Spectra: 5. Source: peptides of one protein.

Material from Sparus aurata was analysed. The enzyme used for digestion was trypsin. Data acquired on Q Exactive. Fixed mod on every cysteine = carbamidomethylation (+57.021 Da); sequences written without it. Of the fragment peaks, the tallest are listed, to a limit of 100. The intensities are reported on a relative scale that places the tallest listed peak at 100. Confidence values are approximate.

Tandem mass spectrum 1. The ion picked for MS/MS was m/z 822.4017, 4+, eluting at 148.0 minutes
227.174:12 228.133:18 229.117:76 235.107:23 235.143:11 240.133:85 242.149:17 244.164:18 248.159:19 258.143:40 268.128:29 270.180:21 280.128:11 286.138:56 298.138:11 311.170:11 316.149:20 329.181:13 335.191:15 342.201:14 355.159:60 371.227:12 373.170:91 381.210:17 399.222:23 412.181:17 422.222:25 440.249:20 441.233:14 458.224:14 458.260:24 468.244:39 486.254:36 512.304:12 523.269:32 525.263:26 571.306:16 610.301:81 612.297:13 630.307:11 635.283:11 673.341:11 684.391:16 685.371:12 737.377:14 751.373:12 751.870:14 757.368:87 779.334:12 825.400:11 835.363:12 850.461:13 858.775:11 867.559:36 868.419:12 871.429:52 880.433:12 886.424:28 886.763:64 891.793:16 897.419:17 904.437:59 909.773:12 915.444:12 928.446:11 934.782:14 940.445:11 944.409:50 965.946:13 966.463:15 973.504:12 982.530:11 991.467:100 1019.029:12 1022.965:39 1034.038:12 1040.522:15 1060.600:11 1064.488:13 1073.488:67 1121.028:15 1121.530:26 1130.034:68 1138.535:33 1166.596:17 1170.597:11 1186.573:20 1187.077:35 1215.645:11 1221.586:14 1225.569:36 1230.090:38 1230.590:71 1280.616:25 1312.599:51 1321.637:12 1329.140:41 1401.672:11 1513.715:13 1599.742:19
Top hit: GSLDLGSPTSILTGGHGHSSLSSFSFFSTSSTK
Estimated probability: 99%
Interpreted peaks: 227.174 = internal IL; 229.117 = internal LD; 235.107 = internal SF; 240.133 = b(3)-H2O; 248.159 = y(2); 258.143 = b(3); 286.138 = internal DLG; 298.138 = internal SLD-H2O; 316.149 = internal SLD; 329.181 = internal LTGG; 335.191 = y(3); 342.201 = internal LDL; 355.159 = b(4)-H2O; 373.170 = b(4); 399.222 = internal LDLG; 422.222 = y(4); 458.260 = a(5); 468.244 = b(5)-H2O; 486.254 = b(5); 512.304 = internal PTSIL; 523.269 = y(5); 525.263 = b(6)-H2O; 610.301 = y(6); 612.297 = b(7)-H2O; 630.307 = b(7); 757.368 = y(7); 886.424 = y(26)+++; 886.763 = y(26)+++ iso1; 897.419 = y(17)++; 904.437 = y(8); 915.444 = b(10); 965.946 = y(18)++; 991.467 = y(9); 1022.965 = y(20)++; 1064.488 = y(21)-H2O++; 1073.488 = y(21)++; 1121.028 = y(22)-H2O++; 1121.530 = y(22)-H2O++ iso1; 1130.034 = y(22)++; 1138.535 = y(10); 1186.573 = y(23)++; 1187.077 = y(23)++ iso1; 1221.586 = y(24)-NH3++; 1225.569 = y(11); 1230.090 = y(24)++; 1230.590 = y(24)++ iso1; 1280.616 = y(25)++; 1312.599 = y(12); 1329.140 = y(26)++; 1599.742 = y(15)

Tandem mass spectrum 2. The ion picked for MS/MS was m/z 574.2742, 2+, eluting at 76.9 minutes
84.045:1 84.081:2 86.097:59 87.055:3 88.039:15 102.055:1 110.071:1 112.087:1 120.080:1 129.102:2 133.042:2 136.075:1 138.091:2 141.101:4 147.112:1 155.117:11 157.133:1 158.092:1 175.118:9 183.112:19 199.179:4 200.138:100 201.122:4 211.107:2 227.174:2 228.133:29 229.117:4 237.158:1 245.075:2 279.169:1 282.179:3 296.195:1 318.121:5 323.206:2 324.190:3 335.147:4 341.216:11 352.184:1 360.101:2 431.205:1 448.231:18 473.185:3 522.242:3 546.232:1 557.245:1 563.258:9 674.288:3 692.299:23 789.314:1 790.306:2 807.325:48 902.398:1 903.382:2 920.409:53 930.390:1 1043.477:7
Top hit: NLLDEDLCR
Estimated probability: 99%
Interpreted peaks: 84.045 = immonium E-H2O; 86.097 = immonium L/I; 87.055 = a(1); 88.039 = immonium D; 102.055 = immonium E; 112.087 = immonium R-NH3; 133.042 = immonium C(cam); 158.092 = y(1)-NH3; 175.118 = y(1); 199.179 = internal LL-CO; 200.138 = a(2); 201.122 = internal LD-CO; 211.107 = b(2)-NH3; 227.174 = internal LL; 228.133 = b(2); 229.117 = internal LD; 245.075 = internal DE; 318.121 = y(2)-NH3; 323.206 = b(3)-H2O; 324.190 = b(3)-NH3; 335.147 = y(2); 341.216 = b(3); 360.101 = internal DED; 431.205 = y(3)-NH3; 448.231 = y(3); 473.185 = internal LDED; 546.232 = y(4)-NH3; 563.258 = y(4); 674.288 = y(5)-H2O; 692.299 = y(5); 789.314 = y(6)-H2O; 790.306 = y(6)-NH3; 807.325 = y(6); 902.398 = y(7)-H2O; 903.382 = y(7)-NH3; 920.409 = y(7)

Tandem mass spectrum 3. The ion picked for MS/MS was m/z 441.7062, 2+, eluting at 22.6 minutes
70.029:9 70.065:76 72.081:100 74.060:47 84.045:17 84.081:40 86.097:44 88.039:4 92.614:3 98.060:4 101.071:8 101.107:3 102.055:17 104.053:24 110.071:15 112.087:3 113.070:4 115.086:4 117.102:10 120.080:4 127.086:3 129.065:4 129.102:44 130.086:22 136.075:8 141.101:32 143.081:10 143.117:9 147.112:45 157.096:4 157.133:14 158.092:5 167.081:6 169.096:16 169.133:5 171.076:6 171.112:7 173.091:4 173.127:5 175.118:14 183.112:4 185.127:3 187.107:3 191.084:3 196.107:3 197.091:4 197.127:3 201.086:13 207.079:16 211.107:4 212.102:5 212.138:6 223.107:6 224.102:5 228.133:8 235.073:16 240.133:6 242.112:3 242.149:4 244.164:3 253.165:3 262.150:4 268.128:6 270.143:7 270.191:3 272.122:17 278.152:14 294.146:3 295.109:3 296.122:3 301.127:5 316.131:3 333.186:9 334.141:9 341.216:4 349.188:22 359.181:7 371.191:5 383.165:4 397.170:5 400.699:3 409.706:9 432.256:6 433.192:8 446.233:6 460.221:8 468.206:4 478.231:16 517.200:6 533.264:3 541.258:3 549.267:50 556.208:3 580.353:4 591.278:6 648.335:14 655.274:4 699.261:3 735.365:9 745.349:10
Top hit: M[Oxidation]SVAEAMK
Estimated probability: 99%
Interpreted peaks: 72.081 = immonium V; 84.045 = immonium E-H2O; 84.081 = immonium K-NH3; 101.107 = immonium K; 102.055 = immonium E; 104.053 = immonium M; 129.102 = y(1)-H2O; 130.086 = y(1)-NH3; 147.112 = y(1); 171.076 = b(2)-CH4SO; 207.079 = a(2); 235.073 = b(2); 270.143 = b(3)-CH4SO; 272.122 = internal AEA; 278.152 = y(2); 316.131 = b(3)-H2O; 334.141 = b(3); 349.188 = y(3); 359.181 = y(7)-H2O++; 371.191 = internal VAEA; 409.706 = parent-CH4SO++; 433.192 = parent-NH3++; 460.221 = y(4)-H2O; 478.231 = y(4); 541.258 = b(6)-CH4SO; 549.267 = y(5); 648.335 = y(6); 735.365 = y(7)

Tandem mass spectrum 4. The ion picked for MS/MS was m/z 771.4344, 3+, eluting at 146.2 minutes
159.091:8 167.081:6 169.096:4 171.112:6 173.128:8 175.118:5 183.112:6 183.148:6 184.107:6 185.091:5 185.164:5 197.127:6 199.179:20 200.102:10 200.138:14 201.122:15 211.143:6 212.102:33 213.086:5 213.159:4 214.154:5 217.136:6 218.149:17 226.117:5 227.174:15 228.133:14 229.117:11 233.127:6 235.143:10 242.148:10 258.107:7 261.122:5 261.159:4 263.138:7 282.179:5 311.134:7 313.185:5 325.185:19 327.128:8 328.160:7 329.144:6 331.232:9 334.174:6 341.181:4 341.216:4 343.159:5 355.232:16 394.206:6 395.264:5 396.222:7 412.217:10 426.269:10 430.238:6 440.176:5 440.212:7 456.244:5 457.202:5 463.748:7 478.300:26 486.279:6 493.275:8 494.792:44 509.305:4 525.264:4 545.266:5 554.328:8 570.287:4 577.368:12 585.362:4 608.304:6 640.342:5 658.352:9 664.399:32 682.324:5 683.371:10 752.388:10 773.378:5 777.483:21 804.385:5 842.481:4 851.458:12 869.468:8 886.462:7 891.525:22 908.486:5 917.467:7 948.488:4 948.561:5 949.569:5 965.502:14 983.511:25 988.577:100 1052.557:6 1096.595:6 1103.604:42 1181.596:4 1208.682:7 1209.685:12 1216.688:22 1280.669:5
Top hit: LLQAQESVGGILDPNLSVFLAK
Estimated probability: 99%
Interpreted peaks: 171.112 = internal GI; 184.107 = internal PN-CO; 185.091 = internal DP-CO; 199.179 = a(2); 200.102 = internal QA; 200.138 = y(2)-H2O; 201.122 = y(2)-NH3; 212.102 = internal PN; 213.086 = internal DP; 214.154 = internal LQ-CO; 218.149 = y(2); 227.174 = b(2); 228.133 = internal NL; 229.117 = internal LD; 242.148 = internal LQ; 258.107 = internal QE; 261.159 = internal FL; 311.134 = internal AQE-H2O; 313.185 = internal LQA; 325.185 = internal PNL; 327.128 = internal DPN; 328.160 = internal QAQ; 329.144 = internal AQE; 331.232 = y(3); 334.174 = internal SVF; 341.216 = internal GGIL; 355.232 = b(3); 412.217 = internal PNLS; 426.269 = b(4); 440.212 = internal LDPN; 457.202 = internal QAQE; 478.300 = y(4); 486.279 = y(9)-NH3++; 494.792 = y(9)++; 554.328 = b(5); 577.368 = y(5); 658.352 = internal PNLSVF; 664.399 = y(6); 683.371 = b(6); 752.388 = b(7)-H2O; 777.483 = y(7); 851.458 = b(8)-H2O; 869.468 = b(8); 891.525 = y(8); 908.486 = b(9)-H2O; 965.502 = b(10)-H2O; 983.511 = b(10); 988.577 = y(9); 1096.595 = b(11); 1103.604 = y(10); 1209.685 = b(12); 1216.688 = y(11)

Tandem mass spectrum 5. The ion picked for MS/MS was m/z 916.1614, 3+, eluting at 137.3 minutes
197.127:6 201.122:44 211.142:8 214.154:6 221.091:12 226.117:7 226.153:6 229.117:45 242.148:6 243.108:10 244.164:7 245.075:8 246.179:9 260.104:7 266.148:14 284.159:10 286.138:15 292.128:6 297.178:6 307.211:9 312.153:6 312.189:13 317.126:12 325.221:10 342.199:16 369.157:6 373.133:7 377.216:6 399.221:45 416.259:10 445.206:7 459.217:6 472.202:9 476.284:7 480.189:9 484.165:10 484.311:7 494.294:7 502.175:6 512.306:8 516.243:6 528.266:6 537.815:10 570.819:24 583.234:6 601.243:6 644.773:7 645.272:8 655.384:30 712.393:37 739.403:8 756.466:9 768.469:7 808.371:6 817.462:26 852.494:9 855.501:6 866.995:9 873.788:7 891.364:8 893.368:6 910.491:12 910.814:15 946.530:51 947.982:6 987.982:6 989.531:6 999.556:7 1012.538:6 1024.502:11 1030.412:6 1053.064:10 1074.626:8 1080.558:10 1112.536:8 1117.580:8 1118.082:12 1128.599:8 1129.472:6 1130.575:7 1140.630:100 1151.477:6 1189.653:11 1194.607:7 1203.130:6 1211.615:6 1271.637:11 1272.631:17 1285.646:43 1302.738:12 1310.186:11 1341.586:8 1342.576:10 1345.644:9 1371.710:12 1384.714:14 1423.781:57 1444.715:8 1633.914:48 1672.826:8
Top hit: KPVSAQQLFECGVLDKPTFNQLVK
Estimated probability: 99%
Interpreted peaks: 226.153 = b(2); 242.148 = b(5)++; 244.164 = y(4)++; 246.179 = y(2); 307.211 = b(3)-H2O; 325.221 = b(3); 537.815 = y(9)++; 739.403 = b(7); 852.494 = b(8); 946.530 = y(8); 947.982 = y(16)++; 999.556 = b(9); 1074.626 = y(9); 1128.599 = b(10); 1130.575 = b(20)++; 1189.653 = y(10); 1194.607 = b(21)++; 1211.615 = y(21)++; 1302.738 = y(11); 1345.644 = b(12); 1444.715 = b(13); 1672.826 = b(15)
Further peaks fit a co-eluting peptide: DLLGIEGAEDVPLPSVPSTSLPSRPAK [z=3] - 229.117 = b(2); 342.199 = b(3); 399.221 = b(4); 512.306 = b(5); 655.384 = y(6); 768.469 = y(7); 855.501 = y(8); 1112.536 = b(11); 1140.630 = y(11); 1423.781 = y(14); 1633.914 = y(16)

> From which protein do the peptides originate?
Desmoplakin b (LOC115591463, A0A671W225).